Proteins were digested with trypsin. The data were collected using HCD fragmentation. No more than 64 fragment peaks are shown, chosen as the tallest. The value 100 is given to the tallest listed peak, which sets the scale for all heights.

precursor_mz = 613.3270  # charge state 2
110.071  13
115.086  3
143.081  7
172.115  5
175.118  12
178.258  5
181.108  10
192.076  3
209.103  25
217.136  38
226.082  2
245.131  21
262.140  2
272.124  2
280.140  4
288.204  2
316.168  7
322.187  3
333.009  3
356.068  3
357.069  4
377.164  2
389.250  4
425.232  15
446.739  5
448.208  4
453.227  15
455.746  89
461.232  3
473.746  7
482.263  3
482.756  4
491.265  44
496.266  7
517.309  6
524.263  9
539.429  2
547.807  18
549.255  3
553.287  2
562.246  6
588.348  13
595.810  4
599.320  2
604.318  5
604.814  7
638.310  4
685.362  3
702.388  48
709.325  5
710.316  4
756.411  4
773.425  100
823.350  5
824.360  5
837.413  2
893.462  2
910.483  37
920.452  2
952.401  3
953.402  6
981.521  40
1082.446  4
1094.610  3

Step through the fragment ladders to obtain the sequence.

From precursor m/z 613.3270 and charge 2+, the neutral mass comes to 1224.639 Da.

y ladder, read from the C-terminal end, beginning with water plus a proton (19.018):
y1 175.118: +156.100 = R
y2 288.204: +113.086 = L/I
y3 389.250: +101.046 = T
y4 517.309: +128.059 = Q
y5 588.348: +71.039 = A
y6 702.388: +114.040 = N
y7 773.425: +71.037 = A
y8 910.483: +137.058 = H
y9 981.521: +71.038 = A
y10 1094.610: +113.089 = L/I
End of the y ladder to MH+: 131.04 = M

b series, read from the N-terminus, beginning at a proton (1.007):
b2 245.131: +244.124 = a gap that could be F + P, or L/I + M
b3 316.168: +71.037 = A
b4 453.227: +137.059 = H
b5 524.263: +71.036 = A
b6 638.310: +114.047 = N

The spectrum matches MLAHANAQTIR, whose calculated mass is 1224.640 Da. The ladders do not distinguish L from I.

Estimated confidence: almost certain, 99%
What each peak is: {"773.425": "y7", "455.746": "y8²⁺", "702.388": "y6", "491.265": "y9²⁺", "981.521": "y9", "217.136": "a2", "910.483": "y8", "209.103": "int AH", "245.131": "b2", "547.807": "y10²⁺", "425.232": "a4", "453.227": "b4", "110.071": "imm H", "588.348": "y5", "175.118": "y1", "181.108": "int AH-CO", "524.263": "b5", "604.814": "prec-NH3²⁺", "316.168": "b3", "496.266": "a5", "517.309": "y4", "446.739": "y8-H2O²⁺", "604.318": "prec-H2O²⁺", "280.140": "int AHA", "482.756": "y9-NH3²⁺", "389.250": "y3", "638.310": "b6", "1094.610": "y10", "482.263": "y9-H2O²⁺", "322.187": "int LAH", "685.362": "y6-NH3", "893.462": "y8-NH3", "288.204": "y2"}
Probable co-eluting peptide: AAEENFNADDK, charge 2, m/z 612.26; its peaks: b2 143.081, y2 262.140, b3 272.124, y3 377.164, y5 562.246, y8 952.401